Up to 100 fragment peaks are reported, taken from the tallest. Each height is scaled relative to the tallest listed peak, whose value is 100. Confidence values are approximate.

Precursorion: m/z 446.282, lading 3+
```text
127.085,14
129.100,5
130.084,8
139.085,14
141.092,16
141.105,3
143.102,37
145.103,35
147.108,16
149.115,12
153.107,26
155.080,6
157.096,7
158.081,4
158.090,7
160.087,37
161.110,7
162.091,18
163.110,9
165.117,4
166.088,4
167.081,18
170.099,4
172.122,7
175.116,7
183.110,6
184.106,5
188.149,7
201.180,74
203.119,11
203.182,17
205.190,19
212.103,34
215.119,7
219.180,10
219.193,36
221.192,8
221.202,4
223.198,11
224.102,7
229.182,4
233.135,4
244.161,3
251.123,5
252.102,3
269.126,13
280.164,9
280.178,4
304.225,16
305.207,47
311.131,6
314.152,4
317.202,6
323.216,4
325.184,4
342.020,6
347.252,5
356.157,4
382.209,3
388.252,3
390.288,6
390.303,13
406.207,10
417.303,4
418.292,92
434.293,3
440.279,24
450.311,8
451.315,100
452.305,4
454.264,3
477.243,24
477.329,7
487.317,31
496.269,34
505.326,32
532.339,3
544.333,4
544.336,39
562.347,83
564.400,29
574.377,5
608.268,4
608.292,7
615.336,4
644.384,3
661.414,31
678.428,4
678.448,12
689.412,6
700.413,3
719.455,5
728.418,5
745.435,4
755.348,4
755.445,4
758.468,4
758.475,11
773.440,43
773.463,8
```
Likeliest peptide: [iTRAQ8plex]-LSGPNLK[iTRAQ8plex] - firm
Modifications: an iTRAQ 8-plex tag on the N-terminus and an iTRAQ 8-plex tag on K7; Elemental formula: C46[13C]14H105N15[15N]2O16; Theoretical neutral mass: 1335.8336 Da; Intensity explained: 38%; Backbone bonds with an ion: 6 of 6; Protein: AHNAK nucleoprotein (Ahnak, E9Q616); Location: 4677-4683; Measured neutral mass: 1335.824 Da; Residues whose order the peaks leave open: none
Peak assignments:
int PNL: 325.184
int SGPN: 356.157
int GPNL: 382.209
y4++: 388.252
a1: 390.303
b1: 418.292
y1-NH3: 434.293
p-H2O+++: 440.279
y1: 451.315
a2: 477.329
b2-H2O: 487.317
b2: 505.326
b3-H2O: 544.336
b3: 562.347
y2: 564.400
y3-NH3: 661.414
y3: 678.448
y4-NH3: 758.468
b5: 773.440

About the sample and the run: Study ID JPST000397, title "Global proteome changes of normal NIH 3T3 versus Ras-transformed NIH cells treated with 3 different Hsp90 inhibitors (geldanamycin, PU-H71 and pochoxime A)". This one is from Mus musculus. Recorded for this sample: material: cultured fibroblast cells; time: 24 h treatment; medium: DMEM with 10% fetal bovine serum; mixed in run: normal NIH-3T3 and Ras-transformed NIH-3T3 cells treated with vehicle (DMSO), geldanamycin, PU-H71 or pochoxime A. Enzymatic digestion was performed using trypsin. The spectra were recorded on TripleTOF 5600.